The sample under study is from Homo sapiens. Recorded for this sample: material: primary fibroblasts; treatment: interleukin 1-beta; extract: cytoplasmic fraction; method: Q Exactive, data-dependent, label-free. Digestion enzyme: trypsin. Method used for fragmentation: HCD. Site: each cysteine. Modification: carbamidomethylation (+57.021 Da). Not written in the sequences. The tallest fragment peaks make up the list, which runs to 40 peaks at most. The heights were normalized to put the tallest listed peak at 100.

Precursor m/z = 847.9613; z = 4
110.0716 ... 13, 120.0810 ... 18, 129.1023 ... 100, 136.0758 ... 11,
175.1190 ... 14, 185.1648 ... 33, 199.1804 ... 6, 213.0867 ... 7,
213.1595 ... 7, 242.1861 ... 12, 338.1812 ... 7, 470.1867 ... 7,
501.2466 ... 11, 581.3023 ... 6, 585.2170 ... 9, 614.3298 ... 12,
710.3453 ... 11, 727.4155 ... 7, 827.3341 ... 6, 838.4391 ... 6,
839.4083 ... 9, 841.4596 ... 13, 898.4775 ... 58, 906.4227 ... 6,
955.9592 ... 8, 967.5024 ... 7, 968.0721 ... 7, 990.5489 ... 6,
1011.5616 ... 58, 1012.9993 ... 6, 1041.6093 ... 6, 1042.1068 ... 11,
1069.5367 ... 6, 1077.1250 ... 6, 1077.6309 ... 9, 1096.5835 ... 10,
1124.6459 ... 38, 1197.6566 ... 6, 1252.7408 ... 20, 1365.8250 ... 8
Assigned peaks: 175.1190 y1+ | 338.1812 y2+ | 501.2466 y3+ | 614.3298 y4+ | 727.4155 y5+ | 841.4596 y6+ | 898.4775 y7+ | 1011.5616 y8+ | 1124.6459 y9+ | 1252.7408 y10+ | 1365.8250 y11+ | 990.5489 y17++ | 1096.5835 y19++ | 213.1595 b2+ | 1197.6566 b10+ | 955.9592 b17++ | 185.1648 a2+ | 213.0867 PD internal | 242.1861 LK internal | 470.1867 PDAGE internal | 585.2170 PDAGED internal | 110.0716 immonium H | 120.0810 immonium F | 136.0758 immonium Y
Peptide matches:
  VLKDSLHEKFPDAGEDELLKIIGNLLYYR [near certain, 99%]
Modifications: none
Molecular formula: C156H246N38O46
Precursor mass error: +2.4 ppm
Matched intensity: 65%
Cleavages seen: 15 of 28
Protein match: Ras GTPase-activating-like protein IQGAP1 (IQGAP1, P46940)
Measured neutral mass: 3387.816 Da